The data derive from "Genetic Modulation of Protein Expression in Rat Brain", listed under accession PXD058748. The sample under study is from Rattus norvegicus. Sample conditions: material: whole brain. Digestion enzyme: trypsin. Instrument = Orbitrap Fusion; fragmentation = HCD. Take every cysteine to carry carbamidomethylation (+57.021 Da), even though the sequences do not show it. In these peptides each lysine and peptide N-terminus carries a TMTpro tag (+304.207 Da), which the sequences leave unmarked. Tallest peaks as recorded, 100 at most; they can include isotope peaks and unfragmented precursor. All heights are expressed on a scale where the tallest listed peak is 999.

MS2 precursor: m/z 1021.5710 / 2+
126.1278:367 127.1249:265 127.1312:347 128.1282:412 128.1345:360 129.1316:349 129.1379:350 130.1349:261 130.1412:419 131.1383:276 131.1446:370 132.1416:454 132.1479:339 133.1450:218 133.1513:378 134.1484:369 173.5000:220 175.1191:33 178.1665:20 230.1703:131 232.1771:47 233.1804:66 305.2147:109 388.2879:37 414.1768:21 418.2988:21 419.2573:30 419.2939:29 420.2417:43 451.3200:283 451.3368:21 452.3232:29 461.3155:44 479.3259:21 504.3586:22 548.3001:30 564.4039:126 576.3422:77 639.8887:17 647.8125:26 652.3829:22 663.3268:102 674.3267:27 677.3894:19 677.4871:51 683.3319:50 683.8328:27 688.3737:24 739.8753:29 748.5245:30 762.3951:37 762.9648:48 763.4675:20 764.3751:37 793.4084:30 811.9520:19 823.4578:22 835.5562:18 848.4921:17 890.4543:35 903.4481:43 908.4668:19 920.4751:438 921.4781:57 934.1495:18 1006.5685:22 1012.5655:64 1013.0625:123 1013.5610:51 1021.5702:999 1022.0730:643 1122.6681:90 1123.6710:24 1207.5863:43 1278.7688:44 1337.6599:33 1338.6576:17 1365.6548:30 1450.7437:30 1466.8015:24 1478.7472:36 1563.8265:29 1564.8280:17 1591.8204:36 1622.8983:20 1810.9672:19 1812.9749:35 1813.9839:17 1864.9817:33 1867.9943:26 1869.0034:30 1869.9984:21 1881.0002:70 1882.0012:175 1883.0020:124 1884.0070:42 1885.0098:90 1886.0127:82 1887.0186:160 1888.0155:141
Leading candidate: RDTAGDASESALLK
Confidence: firm, 99%
Other possibilities: none in contention
Elemental formula: C74[13C]14H150N20[15N]4O30
Error: -1.3 ppm
Cleavages seen: 9 of 13
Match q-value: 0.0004
Source protein: Sodium/potassium-transporting ATPase subunit alpha-2 (Atp1a2, P06686)
Location: 443-456
Observed mass: 2041.127 Da
Matched peaks: 126.1278 [reporter], 127.1249 [reporter], 127.1312 [reporter], 128.1282 [reporter], 128.1345 [reporter], 129.1316 [reporter], 129.1379 [reporter], 130.1349 [reporter], 130.1412 [reporter], 131.1383 [reporter], 131.1446 [reporter], 132.1416 [reporter], 132.1479 [reporter], 133.1450 [reporter], 133.1513 [reporter], 134.1484 [reporter], 305.2147 [cleaved tag], 451.3200 [y1], 452.3232 [y1 iso1], 461.3155 [b1], 564.4039 [y2], 576.3422 [b2], 647.8125 [b10(2+)], 674.3267 [b11-18(2+)], 677.3894 [b3], 677.4871 [y3], 683.3319 [b11(2+)], 683.8328 [b11(2+) iso1], 739.8753 [b12(2+)], 748.5245 [y4], 835.5562 [y5], 903.4481 [b6-17], 920.4751 [b6], 921.4781 [b6 iso1], 1012.5655 [parent-18(2+)], 1013.0625 [parent-17(2+)], 1013.5610 [parent-17(2+) iso1], 1021.5702 [parent(2+)], 1022.0730 [parent(2+) iso1], 1122.6681 [y8], 1123.6710 [y8 iso1], 1207.5863 [b9], 1337.6599 [a11], 1338.6576 [a11 iso1], 1365.6548 [b11], 1450.7437 [a12], 1466.8015 [y12], 1478.7472 [b12], 1563.8265 [y13-18], 1564.8280 [y13-18 iso1], 1591.8204 [b13]